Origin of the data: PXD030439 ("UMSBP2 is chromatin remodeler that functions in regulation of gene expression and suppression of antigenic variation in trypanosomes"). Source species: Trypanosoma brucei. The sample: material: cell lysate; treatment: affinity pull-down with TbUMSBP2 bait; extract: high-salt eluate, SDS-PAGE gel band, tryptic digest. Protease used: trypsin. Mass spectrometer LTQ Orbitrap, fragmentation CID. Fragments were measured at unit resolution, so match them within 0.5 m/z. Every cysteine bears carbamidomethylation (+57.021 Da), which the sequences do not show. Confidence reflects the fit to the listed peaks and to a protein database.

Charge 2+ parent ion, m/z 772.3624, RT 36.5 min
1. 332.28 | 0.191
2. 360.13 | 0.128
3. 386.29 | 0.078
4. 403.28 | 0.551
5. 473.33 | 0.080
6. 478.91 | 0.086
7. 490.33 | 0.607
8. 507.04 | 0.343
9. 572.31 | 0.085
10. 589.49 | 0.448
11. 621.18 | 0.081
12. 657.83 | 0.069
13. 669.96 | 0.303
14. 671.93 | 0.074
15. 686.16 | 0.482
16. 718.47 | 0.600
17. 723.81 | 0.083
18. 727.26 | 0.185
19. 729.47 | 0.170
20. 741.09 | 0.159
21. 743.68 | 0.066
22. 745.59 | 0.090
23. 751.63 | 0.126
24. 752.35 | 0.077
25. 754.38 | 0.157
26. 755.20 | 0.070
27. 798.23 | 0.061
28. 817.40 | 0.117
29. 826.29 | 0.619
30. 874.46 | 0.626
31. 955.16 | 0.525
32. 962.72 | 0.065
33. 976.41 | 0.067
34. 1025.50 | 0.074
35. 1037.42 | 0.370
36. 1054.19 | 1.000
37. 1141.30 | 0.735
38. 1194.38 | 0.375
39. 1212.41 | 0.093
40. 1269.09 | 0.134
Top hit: (+42.01)-MEGFYGVEVSAGQK
Confidence: 99%
Other candidates: none
Modifications: acetylation on the N-terminus; Theoretical neutral mass: 1542.7024 Da; Explained intensity: 85%; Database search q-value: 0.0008; Organism: Trypanosoma brucei; Precursor neutral mass: 1542.710 Da; Order taken from the database: G12-K14
Annotation:
1. 332.28 | 0.191 (y3)
2. 360.13 | 0.128 (b3)
3. 386.29 | 0.078 (y4-NH3)
4. 403.28 | 0.551 (y4)
5. 473.33 | 0.080 (y5-NH3)
6. 478.91 | 0.086 (unassigned)
7. 490.33 | 0.607 (y5)
8. 507.04 | 0.343 (b4)
9. 572.31 | 0.085 (y6-NH3)
10. 589.49 | 0.448 (y6)
11. 621.18 | 0.081 (y12++)
12. 657.83 | 0.069 (unassigned)
13. 669.96 | 0.303 (b5)
14. 671.93 | 0.074 (unassigned)
15. 686.16 | 0.482 (y13++)
16. 718.47 | 0.600 (y7)
17. 723.81 | 0.083 (unassigned)
18. 727.26 | 0.185 (b6)
19. 729.47 | 0.170 (unassigned)
20. 741.09 | 0.159 (unassigned)
21. 743.68 | 0.066 (unassigned)
22. 745.59 | 0.090 (unassigned)
23. 751.63 | 0.126 (unassigned)
24. 752.35 | 0.077 (unassigned)
25. 754.38 | 0.157 (unassigned)
26. 755.20 | 0.070 (unassigned)
27. 798.23 | 0.061 (a7)
28. 817.40 | 0.117 (y8)
29. 826.29 | 0.619 (b7)
30. 874.46 | 0.626 (y9)
31. 955.16 | 0.525 (b8)
32. 962.72 | 0.065 (unassigned)
33. 976.41 | 0.067 (unassigned)
34. 1025.50 | 0.074 (unassigned)
35. 1037.42 | 0.370 (y10)
36. 1054.19 | 1.000 (b9)
37. 1141.30 | 0.735 (b10)
38. 1194.38 | 0.375 (b11-H2O)
39. 1212.41 | 0.093 (b11)
40. 1269.09 | 0.134 (unassigned)